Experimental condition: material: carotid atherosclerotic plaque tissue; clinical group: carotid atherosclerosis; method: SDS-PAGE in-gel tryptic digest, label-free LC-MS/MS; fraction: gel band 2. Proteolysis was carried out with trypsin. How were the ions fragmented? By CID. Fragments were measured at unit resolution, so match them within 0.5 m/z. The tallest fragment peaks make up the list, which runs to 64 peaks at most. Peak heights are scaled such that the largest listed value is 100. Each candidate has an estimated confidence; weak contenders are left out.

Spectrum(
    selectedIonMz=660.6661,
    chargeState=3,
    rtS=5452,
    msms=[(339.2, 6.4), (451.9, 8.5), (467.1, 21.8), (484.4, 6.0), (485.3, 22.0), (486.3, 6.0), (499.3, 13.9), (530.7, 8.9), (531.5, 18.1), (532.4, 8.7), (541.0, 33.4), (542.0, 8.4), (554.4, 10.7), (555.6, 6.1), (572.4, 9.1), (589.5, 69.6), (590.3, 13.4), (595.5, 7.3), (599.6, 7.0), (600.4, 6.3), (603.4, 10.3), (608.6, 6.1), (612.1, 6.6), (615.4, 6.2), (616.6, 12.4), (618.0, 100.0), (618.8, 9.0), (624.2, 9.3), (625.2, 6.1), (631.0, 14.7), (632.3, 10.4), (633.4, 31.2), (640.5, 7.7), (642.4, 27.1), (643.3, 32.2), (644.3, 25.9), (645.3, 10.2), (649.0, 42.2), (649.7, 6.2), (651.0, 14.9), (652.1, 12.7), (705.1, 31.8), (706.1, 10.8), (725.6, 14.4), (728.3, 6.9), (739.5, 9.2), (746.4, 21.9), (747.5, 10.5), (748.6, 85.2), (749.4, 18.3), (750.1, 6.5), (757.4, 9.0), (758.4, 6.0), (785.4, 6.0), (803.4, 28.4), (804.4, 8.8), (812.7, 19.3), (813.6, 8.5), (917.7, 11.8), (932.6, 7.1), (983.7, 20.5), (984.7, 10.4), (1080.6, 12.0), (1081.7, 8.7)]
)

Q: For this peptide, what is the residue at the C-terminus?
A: Lysine (K).

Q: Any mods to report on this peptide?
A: Yes: propionamide on C6.

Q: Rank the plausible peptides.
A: {"EQVQSC(pam)GPPPELLNGNVK": "90%"}

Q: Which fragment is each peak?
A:
m/z 339.2: b3-H2O
m/z 485.3: b4
m/z 486.3: b4 M+1
m/z 499.3: b9++
m/z 531.5: y5
m/z 541.0: y10++
m/z 554.4: b5-H2O
m/z 572.4: b5
m/z 589.5: y11++
m/z 603.4: b11-H2O++
m/z 618.0: y12++
m/z 705.1: y13++
m/z 725.6: b13++
m/z 728.3: b6-H2O
m/z 739.5: y7-H2O or y14-H2O++
m/z 746.4: b6
m/z 747.5: b6 M+1
m/z 748.6: y14++
m/z 757.4: y7
m/z 785.4: b7-H2O
m/z 803.4: b7
m/z 804.4: b7 M+1
m/z 812.7: y15++
m/z 983.7: y9
m/z 984.7: y9 M+1
m/z 1080.6: y10
m/z 1081.7: y10 M+1

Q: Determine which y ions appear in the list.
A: y5, y7, y9, y10, y11, y12, y13, y14 and y15.

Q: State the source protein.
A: Complement factor H (CFH, P08603), residues 625 to 642.

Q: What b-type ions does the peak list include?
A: b4, b5, b6, b7, b9 and b13.